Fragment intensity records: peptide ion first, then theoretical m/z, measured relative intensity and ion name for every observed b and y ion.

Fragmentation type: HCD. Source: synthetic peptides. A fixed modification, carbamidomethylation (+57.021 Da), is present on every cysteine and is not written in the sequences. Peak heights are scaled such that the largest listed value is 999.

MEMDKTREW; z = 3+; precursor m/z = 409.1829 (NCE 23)
547.750/999(y8^2) 483.229/511(y7^2) 591.289/79(y4) 261.090/78(b2) 360.195/65(y5^2)
205.097/62(y1) 834.410/57(y6) 719.383/47(y5) 417.709/35(y6^2) 490.241/25(y3)

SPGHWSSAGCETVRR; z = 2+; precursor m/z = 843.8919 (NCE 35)
175.119/999(y1) 751.849/669(y13^2) 379.172/511(b4) 723.339/486(y12^2) 800.376/338(y14^2)
565.252/281(b5) 654.809/211(y11^2) 1122.532/204(y10) 1512.665/176(b14) 1308.611/163(y11)
652.284/122(b6) 1035.500/121(y9) 531.336/119(y4) 185.092/101(b2) 877.431/91(y7)
756.836/89(b14^2) 739.316/88(b7) 810.353/77(b8) 1356.564/70(b13)

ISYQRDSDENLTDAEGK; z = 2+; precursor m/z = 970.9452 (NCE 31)
204.134/999(y2) 404.214/763(y4) 965.432/645(b8) 519.241/471(y5) 620.289/416(y6)
976.458/313(y9) 1321.602/301(b11) 333.177/296(y3) 1094.475/291(b9) 1208.518/288(b10)
1537.677/278(b13) 763.373/246(b6) 604.763/241(b10^2) 769.342/204(b13^2) 147.113/175(y1)
914.403/167(y16^2) 1737.756/165(b15) 847.416/160(y8) 804.860/136(b14^2) 733.373/77(y7)
870.887/69(y15^2) 648.346/67(b5) 1422.650/61(b12) 661.305/55(b11^2)

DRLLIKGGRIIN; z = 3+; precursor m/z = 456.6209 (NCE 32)
629.373/999(y6) 498.303/826(b4) 611.388/562(b5) 757.468/282(y7) 385.219/193(b3)
379.238/131(y7^2) 133.061/114(y1) 572.352/79(y5) 618.401/74(b11^2) 505.317/71(b9^2)
272.135/65(b2) 561.859/52(b10^2) 515.330/38(y4) 398.756/33(b7^2) 739.482/28(b6)
870.552/22(y8) 548.864/16(y10^2) 246.145/15(y2) 435.780/14(y8^2) 492.322/10(y9^2)
853.525/7(b8) 370.245/6(b6^2) 315.190/5(y6^2)

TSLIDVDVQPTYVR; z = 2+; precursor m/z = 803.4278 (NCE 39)
1191.600/999(y10) 175.119/859(y1) 635.351/787(y5) 977.505/767(y8) 862.478/663(y7)
1076.573/405(y9) 189.087/391(b2) 302.171/379(b3) 763.410/313(y6) 1304.684/282(y11)
530.282/114(b5) 274.187/112(y2) 415.255/62(b4) 843.446/57(b8)

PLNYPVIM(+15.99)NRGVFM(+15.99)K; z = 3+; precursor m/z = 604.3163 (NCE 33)
662.349/999(y11^2) 325.187/845(b3) 211.144/711(b2) 147.113/312(y1) 800.902/275(y13^2)
743.881/197(y12^2) 488.250/175(b4) 294.148/153(y2) 857.444/150(y14^2) 564.289/133(y9^2)
441.217/123(y3) 1323.691/98(y11) 867.451/86(y7) 1014.486/67(y8) 636.332/44(b11^2)
597.307/42(y5) 434.229/32(y7^2)

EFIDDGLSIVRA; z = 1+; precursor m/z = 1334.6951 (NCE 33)
715.446/999(y7) 830.473/385(y8) 1245.647/44(b11) 677.278/38(b6) 545.341/36(y5)
877.394/33(b8) 458.309/29(y4) 345.224/28(y3) 790.362/26(b7) 945.500/26(y9)
246.156/25(y2) 620.256/18(b5) 658.425/17(y6)

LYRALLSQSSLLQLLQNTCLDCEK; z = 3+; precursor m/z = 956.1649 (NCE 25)
793.967/999(b14^2) 1039.418/868(y8) 737.425/854(b13^2) 1167.477/801(y9) 1280.561/633(y10)
925.375/433(y7) 551.213/410(y4) 824.328/361(y6) 1345.784/339(b12) 1232.700/326(b11)
1393.645/296(y11) 436.186/295(y3) 730.461/270(b6) 617.377/266(b5) 673.396/239(b12^2)
850.509/210(b15^2) 1473.842/208(b13) 616.854/205(b11^2) 971.560/195(b17^2) 664.297/159(y5)
1521.704/155(y12) 1119.616/138(b10) 584.242/135(y9^2) 1586.927/131(b14) 945.552/130(b8)
147.113/128(y1) 1022.083/111(b18^2) 1700.010/110(b15) 640.784/108(y10^2) 761.355/107(y12^2)
914.538/106(b16^2) 560.311/87(b10^2) 1634.788/63(y13) 697.326/59(y11^2) 433.256/52(b3)

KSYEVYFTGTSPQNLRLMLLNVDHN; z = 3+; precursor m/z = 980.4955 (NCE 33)
270.120/999(y2) 607.309/639(b5) 385.147/528(y3) 1167.089/513(y20^2) 1085.557/480(y19^2)
1012.023/429(y18^2) 133.061/427(y1) 882.465/332(y15^2) 508.240/324(b4) 598.258/288(y5)
838.949/286(y14^2) 770.372/285(b6) 216.134/246(b2) 484.215/237(y4) 955.467/209(y8)
917.440/197(b7)

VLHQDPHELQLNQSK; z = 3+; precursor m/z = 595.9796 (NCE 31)
597.317/999(y10^2) 593.304/559(b5) 548.791/241(y9^2) 959.516/202(y8) 787.390/163(y13^2)
350.219/150(b3) 830.473/141(y7) 589.330/106(y5) 717.389/77(y6) 476.246/67(y4)
234.145/66(y2) 478.733/59(b8^2) 1193.627/36(y10) 414.212/36(b7^2) 718.860/35(y12^2)
599.304/34(b10^2) 147.113/30(y1) 478.277/28(b4) 213.160/25(b2) 362.203/23(y3)
1096.575/21(y9) 535.275/17(b9^2) 655.846/13(b11^2) 843.932/13(y14^2) 690.357/12(b6)
712.868/12(b12^2) 1308.654/11(y11) 827.416/5(b7) 654.831/5(y11^2) 776.897/4(b13^2)
1069.542/3(b9)

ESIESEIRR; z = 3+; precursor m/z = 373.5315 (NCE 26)
395.214/999(y6^2) 330.693/420(y5^2) 451.756/324(y7^2) 495.272/137(y8^2) 222.656/67(y3^2)
175.119/37(y1) 287.177/21(y4^2) 217.082/16(b2) 660.379/7(y5) 444.304/6(y3)
789.421/5(y6) 330.166/5(b3) 573.347/3(y4) 166.114/1(y2^2)

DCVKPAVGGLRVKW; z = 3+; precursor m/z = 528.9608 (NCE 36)
276.065/999(b2) 815.489/749(y7) 541.827/491(y10^2) 205.097/262(y1) 671.318/260(b6)
605.875/237(y11^2) 914.557/204(y8) 1082.647/178(y10) 375.133/165(b3) 758.467/156(y6)
985.594/135(y9) 408.248/116(y7^2) 457.782/83(y8^2) 333.192/70(y2) 588.362/68(y4)
690.893/64(b13^2) 577.311/46(b11^2) 493.301/41(y9^2) 701.446/40(y5) 379.737/37(y6^2)
336.163/34(b6^2) 600.281/33(b5) 655.409/30(y12^2) 432.261/20(y3) 300.644/16(b5^2)
503.228/16(b4) 770.387/15(b7) 735.424/13(y13^2) 884.429/11(b9) 626.845/11(b12^2)
385.697/4(b7^2)

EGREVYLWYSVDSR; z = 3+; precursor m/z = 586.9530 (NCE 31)
563.278/999(y5) 726.342/888(y6) 847.431/784(b7) 262.151/608(y2) 734.347/446(b6)
1033.510/309(b8) 912.421/290(y7) 476.246/208(y4) 377.178/150(y3) 571.283/104(b5)
517.259/80(b8^2) 175.119/66(y1) 363.674/56(y6^2) 187.071/51(b2) 815.405/35(y13^2)
598.790/35(b9^2) 1025.505/31(y8) 424.219/29(b7^2) 343.172/18(b3) 472.215/17(b4)
1196.573/16(b9) 367.677/16(b6^2) 513.256/15(y8^2) 456.714/12(y7^2) 282.143/12(y5^2)
286.145/7(b5^2)